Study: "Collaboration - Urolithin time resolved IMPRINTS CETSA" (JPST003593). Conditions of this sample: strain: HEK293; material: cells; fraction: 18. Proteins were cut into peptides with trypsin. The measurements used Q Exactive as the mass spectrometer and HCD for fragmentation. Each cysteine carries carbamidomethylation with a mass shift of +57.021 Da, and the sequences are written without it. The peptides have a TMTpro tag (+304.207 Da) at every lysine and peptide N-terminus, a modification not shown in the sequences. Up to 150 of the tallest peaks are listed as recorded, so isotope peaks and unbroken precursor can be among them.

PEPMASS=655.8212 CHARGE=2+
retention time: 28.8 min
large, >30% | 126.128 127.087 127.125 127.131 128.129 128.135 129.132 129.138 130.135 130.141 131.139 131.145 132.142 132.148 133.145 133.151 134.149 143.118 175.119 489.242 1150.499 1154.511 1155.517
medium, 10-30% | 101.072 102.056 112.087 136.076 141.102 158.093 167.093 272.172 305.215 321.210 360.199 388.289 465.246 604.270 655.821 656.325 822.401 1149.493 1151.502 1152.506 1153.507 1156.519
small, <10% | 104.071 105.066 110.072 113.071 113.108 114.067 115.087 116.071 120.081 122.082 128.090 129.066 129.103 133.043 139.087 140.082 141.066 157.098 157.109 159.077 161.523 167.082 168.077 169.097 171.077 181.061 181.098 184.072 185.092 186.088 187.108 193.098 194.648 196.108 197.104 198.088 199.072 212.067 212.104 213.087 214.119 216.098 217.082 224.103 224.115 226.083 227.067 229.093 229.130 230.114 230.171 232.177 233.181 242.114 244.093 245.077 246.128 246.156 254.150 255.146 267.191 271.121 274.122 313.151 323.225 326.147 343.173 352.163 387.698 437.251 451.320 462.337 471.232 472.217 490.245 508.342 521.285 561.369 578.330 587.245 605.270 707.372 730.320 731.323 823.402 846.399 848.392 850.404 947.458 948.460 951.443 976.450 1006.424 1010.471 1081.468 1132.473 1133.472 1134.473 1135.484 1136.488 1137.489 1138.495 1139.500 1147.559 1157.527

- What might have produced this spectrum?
    CLEDENAR: 0.99

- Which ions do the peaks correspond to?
  102.06	immonium E
112.09	immonium R-NH3
126.13	reporter ion
127.13	reporter ion
127.13	reporter ion
128.13	reporter ion
128.14	reporter ion
129.13	reporter ion
129.14	reporter ion
130.14	reporter ion
130.14	reporter ion
131.14	reporter ion
131.15	reporter ion
132.14	reporter ion
132.15	reporter ion
133.04	immonium C(cam)
133.15	reporter ion
133.15	reporter ion
134.15	reporter ion
157.11	y(1)-H2O
158.09	y(1)-NH3
175.12	y(1)
229.13	y(2)-NH3
246.16	y(2)
305.22	whole tag
343.17	y(3)-NH3
360.20	y(3)
437.25	a(1)
465.25	b(1)
471.23	y(4)-H2O
472.22	y(4)-NH3
489.24	y(4)
490.25	y(4) isotope
578.33	b(2)
587.25	y(5)-NH3
604.27	y(5)
605.27	y(5) isotope
655.82	precursor 2+
656.33	precursor 2+ isotope
707.37	b(3)
822.40	b(4)
823.40	b(4) isotope
846.40	y(7)
951.44	b(5)

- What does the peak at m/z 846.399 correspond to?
  The annotation at m/z 846.399 is y(7), which stands for the last 7 residues (LEDENAR), charge 1+.